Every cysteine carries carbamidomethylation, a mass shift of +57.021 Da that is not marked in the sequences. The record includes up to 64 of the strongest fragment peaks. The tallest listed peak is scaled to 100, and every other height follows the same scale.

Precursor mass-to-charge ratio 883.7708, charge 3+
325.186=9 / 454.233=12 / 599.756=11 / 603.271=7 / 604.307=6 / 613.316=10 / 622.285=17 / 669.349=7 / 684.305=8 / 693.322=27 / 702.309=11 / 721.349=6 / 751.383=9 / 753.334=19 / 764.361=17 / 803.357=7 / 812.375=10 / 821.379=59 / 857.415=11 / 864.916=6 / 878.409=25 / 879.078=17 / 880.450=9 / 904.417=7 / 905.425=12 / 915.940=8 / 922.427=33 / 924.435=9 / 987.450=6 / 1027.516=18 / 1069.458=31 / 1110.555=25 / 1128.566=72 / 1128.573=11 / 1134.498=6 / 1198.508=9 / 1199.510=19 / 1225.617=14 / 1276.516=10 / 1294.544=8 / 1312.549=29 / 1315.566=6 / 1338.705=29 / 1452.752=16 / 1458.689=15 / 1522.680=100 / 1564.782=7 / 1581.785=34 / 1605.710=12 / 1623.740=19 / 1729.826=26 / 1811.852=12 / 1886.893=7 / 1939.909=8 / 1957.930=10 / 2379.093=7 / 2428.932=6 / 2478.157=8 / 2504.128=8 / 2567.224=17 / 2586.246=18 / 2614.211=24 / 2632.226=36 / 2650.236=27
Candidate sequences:
  ATVTELHQFTPLNKM(ox)TGAAQM(ox)EAK, probability 99%
Molecular formula: C113H185N31O38S2 | Calculated mass: 2648.2938 Da | Matched intensity: 36% | From protein: Vitellogenin A (VtgA, Q800N5) | Residues: 236-259 | Order not shown by the fragments: A1-Q8, Q20-K24
Annotated peaks:
325.186=9 <PLN internal> / 454.233=12 <none> / 599.756=11 <none> / 603.271=7 <none> / 604.307=6 <b11-H2O++> / 613.316=10 <b11++> / 622.285=17 <y5> / 669.349=7 <none> / 684.305=8 <none> / 693.322=27 <y6> / 702.309=11 <none> / 721.349=6 <none> / 751.383=9 <none> / 753.334=19 <none> / 764.361=17 <y7> / 803.357=7 <none> / 812.375=10 <none> / 821.379=59 <y8> / 857.415=11 <none> / 864.916=6 <none> / 878.409=25 <none> / 879.078=17 <none> / 880.450=9 <b8> / 904.417=7 <y9-H2O> / 905.425=12 <none> / 915.940=8 <none> / 922.427=33 <y9> / 924.435=9 <none> / 987.450=6 <none> / 1027.516=18 <b9> / 1069.458=31 <y10> / 1110.555=25 <b10-H2O> / 1128.566=72 <b10> / 1128.573=11 <none> / 1134.498=6 <none> / 1198.508=9 <none> / 1199.510=19 <none> / 1225.617=14 <b11> / 1276.516=10 <none> / 1294.544=8 <none> / 1312.549=29 <none> / 1315.566=6 <none> / 1338.705=29 <b12> / 1452.752=16 <b13> / 1458.689=15 <none> / 1522.680=100 <none> / 1564.782=7 <none> / 1581.785=34 <none> / 1605.710=12 <none> / 1623.740=19 <none> / 1729.826=26 <none> / 1811.852=12 <none> / 1886.893=7 <none> / 1939.909=8 <none> / 1957.930=10 <none> / 2379.093=7 <none> / 2428.932=6 <none> / 2478.157=8 <none> / 2504.128=8 <none> / 2567.224=17 <none> / 2586.246=18 <none> / 2614.211=24 <none> / 2632.226=36 <none> / 2650.236=27 <none>

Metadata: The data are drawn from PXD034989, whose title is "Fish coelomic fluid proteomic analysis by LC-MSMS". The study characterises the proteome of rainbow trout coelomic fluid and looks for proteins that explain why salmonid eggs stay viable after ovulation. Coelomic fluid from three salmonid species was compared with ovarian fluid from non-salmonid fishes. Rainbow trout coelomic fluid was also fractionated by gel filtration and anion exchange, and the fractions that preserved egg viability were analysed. Protease: trypsin. Spectrometer: timsTOF Pro.